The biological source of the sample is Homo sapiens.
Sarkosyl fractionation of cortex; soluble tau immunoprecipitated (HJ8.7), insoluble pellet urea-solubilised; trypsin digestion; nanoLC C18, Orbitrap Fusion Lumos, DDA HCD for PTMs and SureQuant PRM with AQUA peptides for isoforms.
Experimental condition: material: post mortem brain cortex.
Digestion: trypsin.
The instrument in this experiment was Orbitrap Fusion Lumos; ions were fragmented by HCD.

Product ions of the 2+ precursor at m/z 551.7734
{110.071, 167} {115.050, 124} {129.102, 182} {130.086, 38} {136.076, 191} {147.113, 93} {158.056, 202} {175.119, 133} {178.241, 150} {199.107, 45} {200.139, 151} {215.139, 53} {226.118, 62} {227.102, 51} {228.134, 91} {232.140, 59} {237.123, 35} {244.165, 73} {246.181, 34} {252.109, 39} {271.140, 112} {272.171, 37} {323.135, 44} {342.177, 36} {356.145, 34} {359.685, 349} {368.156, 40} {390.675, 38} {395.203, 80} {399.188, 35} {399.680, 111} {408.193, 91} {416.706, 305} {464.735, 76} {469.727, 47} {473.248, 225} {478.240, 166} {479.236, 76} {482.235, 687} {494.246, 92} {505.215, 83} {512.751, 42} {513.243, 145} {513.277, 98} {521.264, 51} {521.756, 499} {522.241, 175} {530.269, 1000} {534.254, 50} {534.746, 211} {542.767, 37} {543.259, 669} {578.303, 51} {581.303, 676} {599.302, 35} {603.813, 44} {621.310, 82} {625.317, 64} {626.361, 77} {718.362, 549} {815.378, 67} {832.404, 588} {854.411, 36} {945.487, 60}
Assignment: [+43.0058]-NLNHVSYGR
Confidence: leaning
Assignments: 110.071 imm. H, 136.076 imm. Y, 158.056 b1, 175.119 y1, 200.139 int LN-CO, 228.134 int LN, 232.140 y2, 252.109 int NH, 271.140 b2, 359.685 y6^2+, 368.156 b3-NH3, 395.203 y3, 408.193 y7-NH3^2+, 416.706 y7^2+, 464.735 y8-NH3^2+, 473.248 y8^2+, 482.235 y4, 494.246 a4, 505.215 b4-NH3, 522.241 b4, 542.767 precursor-H2O^2+, 543.259 precursor-NH3^2+, 581.303 y5, 621.310 b5, 718.362 y6, 815.378 y7-NH3, 832.404 y7, 945.487 y8